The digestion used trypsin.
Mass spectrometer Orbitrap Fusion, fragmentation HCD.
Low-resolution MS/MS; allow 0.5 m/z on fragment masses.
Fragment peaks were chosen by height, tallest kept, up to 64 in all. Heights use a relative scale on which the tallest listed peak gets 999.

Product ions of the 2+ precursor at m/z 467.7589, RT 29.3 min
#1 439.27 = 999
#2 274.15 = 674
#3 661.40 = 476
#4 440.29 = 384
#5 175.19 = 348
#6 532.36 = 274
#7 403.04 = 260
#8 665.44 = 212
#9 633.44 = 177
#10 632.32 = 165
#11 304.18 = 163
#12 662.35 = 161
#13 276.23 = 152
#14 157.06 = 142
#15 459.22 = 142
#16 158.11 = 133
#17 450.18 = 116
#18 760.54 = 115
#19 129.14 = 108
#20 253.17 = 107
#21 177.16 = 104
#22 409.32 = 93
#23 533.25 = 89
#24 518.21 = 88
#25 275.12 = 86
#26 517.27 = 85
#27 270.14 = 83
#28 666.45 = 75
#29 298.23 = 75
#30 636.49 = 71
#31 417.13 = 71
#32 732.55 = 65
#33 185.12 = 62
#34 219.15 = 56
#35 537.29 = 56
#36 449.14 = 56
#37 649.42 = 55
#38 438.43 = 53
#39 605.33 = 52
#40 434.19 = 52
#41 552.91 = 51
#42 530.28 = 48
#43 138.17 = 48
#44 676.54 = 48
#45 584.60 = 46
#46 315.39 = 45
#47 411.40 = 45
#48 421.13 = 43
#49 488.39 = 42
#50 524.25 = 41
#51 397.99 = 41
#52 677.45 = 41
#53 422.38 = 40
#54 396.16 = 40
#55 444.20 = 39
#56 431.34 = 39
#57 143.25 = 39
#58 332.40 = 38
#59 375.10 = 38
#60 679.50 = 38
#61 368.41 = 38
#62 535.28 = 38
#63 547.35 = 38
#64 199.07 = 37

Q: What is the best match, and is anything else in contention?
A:
- LRFDEVR (prob. 99%)

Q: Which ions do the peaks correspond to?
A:
175.19,y1
274.15,y2
518.21,y4
665.44,y5
270.14,b2
532.36,b4
661.40,b5
760.54,b6
157.06,y1-H2O
253.17,b2-NH3
633.44,a5
533.25,b4 isotope
662.35,b5 isotope
666.45,y5 isotope

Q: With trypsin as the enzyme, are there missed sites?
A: Cleavage did not occur after R2; the total is 1.